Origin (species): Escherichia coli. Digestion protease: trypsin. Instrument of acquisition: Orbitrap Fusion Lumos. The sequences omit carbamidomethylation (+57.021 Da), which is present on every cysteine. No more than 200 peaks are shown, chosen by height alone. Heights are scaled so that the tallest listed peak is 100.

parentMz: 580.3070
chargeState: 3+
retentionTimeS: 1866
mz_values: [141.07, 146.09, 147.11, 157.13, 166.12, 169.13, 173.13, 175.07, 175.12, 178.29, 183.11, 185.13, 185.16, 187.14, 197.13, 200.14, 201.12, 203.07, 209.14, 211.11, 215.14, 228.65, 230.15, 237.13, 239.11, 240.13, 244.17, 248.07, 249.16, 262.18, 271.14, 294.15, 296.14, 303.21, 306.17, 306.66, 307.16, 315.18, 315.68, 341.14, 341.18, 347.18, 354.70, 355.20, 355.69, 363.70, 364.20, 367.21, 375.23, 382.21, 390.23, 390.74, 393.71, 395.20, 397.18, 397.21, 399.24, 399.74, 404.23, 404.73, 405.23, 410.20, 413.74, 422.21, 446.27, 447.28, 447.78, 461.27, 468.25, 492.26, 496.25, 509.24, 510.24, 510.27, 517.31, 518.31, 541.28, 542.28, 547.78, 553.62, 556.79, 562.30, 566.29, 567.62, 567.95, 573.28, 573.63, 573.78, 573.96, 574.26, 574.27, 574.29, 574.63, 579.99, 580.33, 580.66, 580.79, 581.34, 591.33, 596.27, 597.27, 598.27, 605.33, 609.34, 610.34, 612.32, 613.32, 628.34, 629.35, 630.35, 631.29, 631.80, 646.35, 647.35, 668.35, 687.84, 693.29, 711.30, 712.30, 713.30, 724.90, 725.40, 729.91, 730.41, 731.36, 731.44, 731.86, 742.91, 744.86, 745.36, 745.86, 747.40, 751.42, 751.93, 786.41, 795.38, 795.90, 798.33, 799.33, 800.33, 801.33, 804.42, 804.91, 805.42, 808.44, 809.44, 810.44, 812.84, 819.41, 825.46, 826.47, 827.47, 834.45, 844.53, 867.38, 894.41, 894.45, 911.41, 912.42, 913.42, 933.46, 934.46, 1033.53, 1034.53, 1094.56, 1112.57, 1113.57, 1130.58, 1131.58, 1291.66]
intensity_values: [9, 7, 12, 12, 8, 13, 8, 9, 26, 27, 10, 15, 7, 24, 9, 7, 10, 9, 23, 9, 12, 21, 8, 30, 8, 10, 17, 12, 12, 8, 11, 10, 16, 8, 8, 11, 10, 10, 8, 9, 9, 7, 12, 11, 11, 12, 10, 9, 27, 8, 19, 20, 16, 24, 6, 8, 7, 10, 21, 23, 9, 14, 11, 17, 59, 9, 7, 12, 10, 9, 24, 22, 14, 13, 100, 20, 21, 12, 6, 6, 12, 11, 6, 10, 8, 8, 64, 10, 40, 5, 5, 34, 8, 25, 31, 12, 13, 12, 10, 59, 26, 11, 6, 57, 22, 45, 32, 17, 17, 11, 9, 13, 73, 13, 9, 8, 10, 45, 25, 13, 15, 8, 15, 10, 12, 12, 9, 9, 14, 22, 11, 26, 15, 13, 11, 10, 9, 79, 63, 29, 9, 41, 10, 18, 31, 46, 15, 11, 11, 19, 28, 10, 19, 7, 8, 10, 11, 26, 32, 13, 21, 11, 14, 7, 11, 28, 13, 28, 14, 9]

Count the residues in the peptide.
Its length is 18 residues.

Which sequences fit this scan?
* LTGTHVPAGTGTEAASLR	0.99

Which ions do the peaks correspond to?
175.12 is y1, 375.23 is y3, 446.27 is y4, 517.31 is y5, 646.35 is y6, 747.40 is y7, 804.42 is y8, 1033.53 is y11, 1130.58 is y12, 215.14 is b2, 510.27 is b5, 609.34 is b6, 834.45 is b9, 468.25 is b10^2, 628.34 is y6-H2O, 786.41 is y8-H2O, 393.71 is y8-H2O^2, 1112.57 is y12-H2O, 556.79 is y12-H2O^2, 197.13 is b2-H2O, 492.26 is b5-H2O, 591.33 is b6-H2O, 187.14 is a2, 244.17 is a3, 581.34 is a6, 296.14 is int GTH, 395.20 is int GTHV, 397.18 is int TGTH, 447.28 is y4 iso1, 518.31 is y5 iso1, 610.34 is b6 iso1, 647.35 is y6 iso1, 805.42 is y8 iso1, 1034.53 is y11 iso1, 1113.57 is y12-H2O iso1, 1131.58 is y12 iso1